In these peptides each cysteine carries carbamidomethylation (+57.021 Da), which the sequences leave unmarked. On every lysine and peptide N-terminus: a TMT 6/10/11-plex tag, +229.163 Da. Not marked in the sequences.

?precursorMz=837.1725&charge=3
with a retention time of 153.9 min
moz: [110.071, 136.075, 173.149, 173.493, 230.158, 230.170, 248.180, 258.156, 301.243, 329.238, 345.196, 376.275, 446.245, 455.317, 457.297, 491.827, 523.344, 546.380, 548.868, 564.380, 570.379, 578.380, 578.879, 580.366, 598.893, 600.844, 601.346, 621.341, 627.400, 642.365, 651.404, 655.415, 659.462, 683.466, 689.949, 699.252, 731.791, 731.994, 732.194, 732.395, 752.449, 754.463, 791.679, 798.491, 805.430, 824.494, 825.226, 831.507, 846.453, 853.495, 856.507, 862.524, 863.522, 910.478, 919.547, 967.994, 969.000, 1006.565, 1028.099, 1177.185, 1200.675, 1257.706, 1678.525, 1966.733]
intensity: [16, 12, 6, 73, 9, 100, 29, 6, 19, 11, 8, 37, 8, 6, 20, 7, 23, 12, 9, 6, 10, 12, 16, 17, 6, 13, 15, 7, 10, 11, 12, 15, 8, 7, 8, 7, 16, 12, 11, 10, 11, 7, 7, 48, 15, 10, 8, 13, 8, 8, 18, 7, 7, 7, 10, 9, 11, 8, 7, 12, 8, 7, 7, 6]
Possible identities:
  VQILDKPGPPSGPIEFK (99%)
Chemical formula: C109[13C]12H196N23[15N]3O30; Residues whose order the peaks leave open: P9-S11, P13-E15
Peak assignments: 230.170 -> tag ion | 301.243 -> a1 | 329.238 -> b1 | 376.275 -> y1 | 457.297 -> b2 | 523.344 -> y2 | 570.379 -> b3 | 578.380 -> b6(2+) | 578.879 -> b6(2+) 13C | 600.844 -> y9(2+) | 601.346 -> y9(2+) 13C | 655.415 -> b8(2+) | 683.466 -> b4 | 798.491 -> b5 | 824.494 -> b12(2+) | 856.507 -> y12(2+) | 862.524 -> y5 | 919.547 -> y6 | 1200.675 -> y9 | 1257.706 -> y10

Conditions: The sample material stems from Sus scrofa domesticus. Recorded for this sample: strain: Large White; material: myocardial tissue. The sample was digested using trypsin. Acquired on Orbitrap Fusion with HCD.